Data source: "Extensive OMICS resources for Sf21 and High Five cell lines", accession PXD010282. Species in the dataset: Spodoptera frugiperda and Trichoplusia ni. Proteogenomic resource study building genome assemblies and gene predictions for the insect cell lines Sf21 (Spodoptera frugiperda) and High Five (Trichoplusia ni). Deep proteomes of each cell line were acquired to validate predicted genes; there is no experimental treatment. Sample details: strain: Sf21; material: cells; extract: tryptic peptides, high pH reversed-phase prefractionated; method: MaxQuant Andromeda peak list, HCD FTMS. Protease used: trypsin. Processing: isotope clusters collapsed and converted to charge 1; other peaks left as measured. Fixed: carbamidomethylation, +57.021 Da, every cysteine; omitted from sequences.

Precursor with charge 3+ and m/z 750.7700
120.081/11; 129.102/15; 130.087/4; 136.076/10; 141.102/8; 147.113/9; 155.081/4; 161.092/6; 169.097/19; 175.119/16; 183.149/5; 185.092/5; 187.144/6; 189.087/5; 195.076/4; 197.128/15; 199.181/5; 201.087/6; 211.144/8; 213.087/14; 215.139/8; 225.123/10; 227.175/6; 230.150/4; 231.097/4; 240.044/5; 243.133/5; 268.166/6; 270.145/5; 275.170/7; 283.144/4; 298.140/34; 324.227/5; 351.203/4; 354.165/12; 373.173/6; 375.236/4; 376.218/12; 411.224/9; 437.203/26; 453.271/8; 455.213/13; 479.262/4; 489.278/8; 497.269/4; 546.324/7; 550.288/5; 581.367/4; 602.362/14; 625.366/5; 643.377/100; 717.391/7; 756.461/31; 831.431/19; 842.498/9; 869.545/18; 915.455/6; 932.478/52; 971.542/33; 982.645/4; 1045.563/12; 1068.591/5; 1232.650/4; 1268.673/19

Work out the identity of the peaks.
643.377  y(7)
298.140  EPA internal
971.542  b(9)
756.461  y(8)
1268.673  b(12)
869.545  y(9)
129.102  y(1)-H2O
376.218  y(4)
842.498  b(8)
411.224  IEPA internal
147.113  y(1)
453.271  PLIE internal
546.324  y(6)
275.170  y(3)
373.173  b(4)-H2O
268.166  LPG internal
161.092  a(2)
189.087  b(2)
625.366  y(7)-H2O
1068.591  b(10)
324.227  PLI internal
497.269  PGLTGA internal
130.087  y(1)-NH3

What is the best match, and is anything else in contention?
  TSTTKPLIEPAELLLPGLTGAK | confident, 99%